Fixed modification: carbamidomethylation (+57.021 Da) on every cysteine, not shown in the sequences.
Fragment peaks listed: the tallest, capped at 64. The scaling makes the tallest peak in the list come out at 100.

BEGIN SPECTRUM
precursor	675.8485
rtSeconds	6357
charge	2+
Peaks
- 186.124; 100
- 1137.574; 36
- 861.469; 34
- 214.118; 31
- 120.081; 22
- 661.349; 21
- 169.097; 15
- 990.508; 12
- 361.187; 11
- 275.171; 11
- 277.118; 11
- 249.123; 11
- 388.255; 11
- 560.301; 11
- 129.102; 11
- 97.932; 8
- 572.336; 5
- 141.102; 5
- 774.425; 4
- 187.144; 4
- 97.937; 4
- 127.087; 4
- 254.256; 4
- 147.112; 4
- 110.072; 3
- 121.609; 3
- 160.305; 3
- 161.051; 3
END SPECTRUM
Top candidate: NVFESLTGDLAGK 99%
Theoretical neutral mass: 1349.6827 Da; Error: -0.2 ppm; Stretches of unproven order: N1-V2, S5-L6, G8-D9, A11-G12
Annotated peaks: F immonium at 120.081; y1-H2O at 129.102; y1 at 147.112; a2 at 186.124; b2 at 214.118; int. FE-CO at 249.123; y3 at 275.171; int. FE at 277.118; b3 at 361.187; y4 at 388.255; y6 at 560.301; y7 at 661.349; y9 at 861.469; y10 at 990.508; y11 at 1137.574

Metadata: Source species: Nematostella vectensis. Peptides were produced with trypsin as the protease. Instrument: Q Exactive, HCD.